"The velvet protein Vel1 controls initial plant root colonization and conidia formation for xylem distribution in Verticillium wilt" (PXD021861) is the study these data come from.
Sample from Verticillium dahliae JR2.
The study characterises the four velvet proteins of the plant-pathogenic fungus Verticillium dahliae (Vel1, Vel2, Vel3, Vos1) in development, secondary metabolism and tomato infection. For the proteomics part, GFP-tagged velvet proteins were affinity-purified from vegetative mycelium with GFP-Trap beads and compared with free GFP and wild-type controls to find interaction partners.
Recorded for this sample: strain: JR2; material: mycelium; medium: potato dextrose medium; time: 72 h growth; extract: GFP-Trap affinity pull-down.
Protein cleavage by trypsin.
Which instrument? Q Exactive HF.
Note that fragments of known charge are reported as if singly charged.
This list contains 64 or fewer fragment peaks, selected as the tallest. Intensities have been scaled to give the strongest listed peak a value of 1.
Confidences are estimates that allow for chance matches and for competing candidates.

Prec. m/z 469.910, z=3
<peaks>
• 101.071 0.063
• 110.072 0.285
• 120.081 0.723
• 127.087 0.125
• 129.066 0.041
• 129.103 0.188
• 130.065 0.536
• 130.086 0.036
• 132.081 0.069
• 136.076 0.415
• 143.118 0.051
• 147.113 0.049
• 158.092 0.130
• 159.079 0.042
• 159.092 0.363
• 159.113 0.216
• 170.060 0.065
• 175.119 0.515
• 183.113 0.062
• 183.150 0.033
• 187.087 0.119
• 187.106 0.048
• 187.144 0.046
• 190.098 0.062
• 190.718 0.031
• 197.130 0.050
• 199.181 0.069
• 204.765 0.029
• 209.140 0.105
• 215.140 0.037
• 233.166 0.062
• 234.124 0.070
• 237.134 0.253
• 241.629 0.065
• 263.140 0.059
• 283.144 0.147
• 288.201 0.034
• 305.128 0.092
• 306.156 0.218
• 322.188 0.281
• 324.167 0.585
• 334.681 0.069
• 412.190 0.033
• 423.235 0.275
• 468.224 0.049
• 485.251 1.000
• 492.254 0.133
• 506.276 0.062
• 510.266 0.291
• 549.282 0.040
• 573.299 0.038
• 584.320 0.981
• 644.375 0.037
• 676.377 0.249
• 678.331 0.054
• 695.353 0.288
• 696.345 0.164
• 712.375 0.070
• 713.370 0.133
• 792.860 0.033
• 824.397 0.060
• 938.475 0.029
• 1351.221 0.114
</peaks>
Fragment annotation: 101.071 [imm. Q], 110.072 [imm. H], 120.081 [imm. F], 136.076 [imm. Y], 158.092 [y1-NH3], 159.092 [imm. W], 159.113 [a2], 175.119 [y1], 187.106 [b2], 209.140 [int VH-CO], 237.134 [int VH], 263.140 [int VY], 306.156 [b3-H2O], 322.188 [y2], 324.167 [b3], 423.235 [b4], 468.224 [y3-NH3], 485.251 [y3], 492.254 [b5-H2O], 510.266 [b5], 584.320 [y4], 678.331 [b6-H2O], 695.353 [y5-NH3], 696.345 [b6], 712.375 [y5], 824.397 [b7]
Call: SVHVSWQVYFR [very strong, 99%]
Modifications: none | Elemental formula: C67H94N18O16 | Calculated monoisotopic mass: 1406.7095 Da | Explained intensity: 71% | Neutral mass: 1406.708 Da | Residues whose order the peaks leave open: S1-V2